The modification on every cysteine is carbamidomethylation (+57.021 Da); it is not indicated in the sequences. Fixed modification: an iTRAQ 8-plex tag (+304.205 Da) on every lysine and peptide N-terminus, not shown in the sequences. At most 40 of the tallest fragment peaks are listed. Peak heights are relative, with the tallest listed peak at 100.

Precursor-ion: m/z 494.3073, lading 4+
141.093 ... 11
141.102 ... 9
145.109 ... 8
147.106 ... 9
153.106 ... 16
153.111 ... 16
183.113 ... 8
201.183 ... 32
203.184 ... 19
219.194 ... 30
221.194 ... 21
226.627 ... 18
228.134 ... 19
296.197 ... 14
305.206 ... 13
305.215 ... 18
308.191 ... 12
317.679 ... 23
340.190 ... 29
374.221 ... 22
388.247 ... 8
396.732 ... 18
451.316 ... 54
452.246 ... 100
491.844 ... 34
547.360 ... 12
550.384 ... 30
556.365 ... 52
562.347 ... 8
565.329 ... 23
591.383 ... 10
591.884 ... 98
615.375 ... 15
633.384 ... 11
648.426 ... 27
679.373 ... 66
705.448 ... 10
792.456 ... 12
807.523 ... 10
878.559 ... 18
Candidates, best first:
1. M[Oxidation]LNIAEKVK	confident, 99%
PTMs: oxidation on M1 | Molecular formula: C67[13C]21H156N21[15N]3O23S | Precursor mass error: -5.6 ppm | Intensity explained: 61% | Neutral mass: 1973.200 Da | Order taken from the database: none
Fragment annotation:
ion	m/z
y1	451.316
y2	550.384
y3^2	491.844
y4^2	556.365
y5^2	591.884
y6^2	648.426
y7^2	705.448
b1	452.246
b2	565.329
b3	679.373
b4	792.456
y4-H2O^2	547.360
b3-CH4SO	615.375
int(LN)	228.134
int(EK)	562.347
int(AEK)	633.384
cleaved tag	305.215

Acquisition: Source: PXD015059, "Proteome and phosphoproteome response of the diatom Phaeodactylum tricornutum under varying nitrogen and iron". The sample analysed here came from Phaeodactylum tricornutum. Sample conditions: material: cells; fraction: fraction 2. The instrument was LTQ Orbitrap Velos.